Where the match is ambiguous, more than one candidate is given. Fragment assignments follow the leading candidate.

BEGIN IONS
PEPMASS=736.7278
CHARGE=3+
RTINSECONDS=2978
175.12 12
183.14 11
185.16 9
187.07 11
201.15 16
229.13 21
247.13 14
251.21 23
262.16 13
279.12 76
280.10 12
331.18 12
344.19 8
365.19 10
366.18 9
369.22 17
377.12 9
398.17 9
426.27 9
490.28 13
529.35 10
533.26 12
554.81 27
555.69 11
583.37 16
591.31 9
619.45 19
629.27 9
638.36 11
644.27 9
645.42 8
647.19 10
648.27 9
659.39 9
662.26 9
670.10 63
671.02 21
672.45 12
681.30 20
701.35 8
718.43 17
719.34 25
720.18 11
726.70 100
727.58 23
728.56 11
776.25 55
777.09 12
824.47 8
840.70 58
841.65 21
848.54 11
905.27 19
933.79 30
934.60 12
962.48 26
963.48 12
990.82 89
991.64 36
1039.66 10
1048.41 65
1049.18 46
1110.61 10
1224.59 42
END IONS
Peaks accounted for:
175.12 y1
369.22 y3
185.16 y3(2+)
638.36 y5
554.81 y10(2+)
619.45 y11(2+)
670.10 y12(2+)
726.70 y13(2+)
776.25 y14(2+)
840.70 y15(2+)
905.27 y16(2+)
933.79 y17(2+)
962.48 y18(2+)
990.82 y19(2+)
1048.41 y20(2+)
229.13 b2
529.35 b6
201.15 a2
Candidates, best first:
1. LDGGGEEVITEGNSIVLRPPR (99%)
Calculated mass: 2207.1546 Da; Precursor mass error: +3.1 ppm; Share of listed intensity explained: 47%; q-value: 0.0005

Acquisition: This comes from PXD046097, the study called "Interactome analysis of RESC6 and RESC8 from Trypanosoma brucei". Origin (species): Trypanosoma brucei. Sample conditions: strain: procyclic form 29-13; material: mitochondrial extract; extract: streptavidin pulldown of biotinylated proteins; genotype: RESC6-TurboID, RESC14 RNAi. The peptides come from proteins digested with trypsin. Data were collected with HCD fragmentation on Orbitrap Fusion Lumos. Fragment m/z values are accurate only to about 0.5.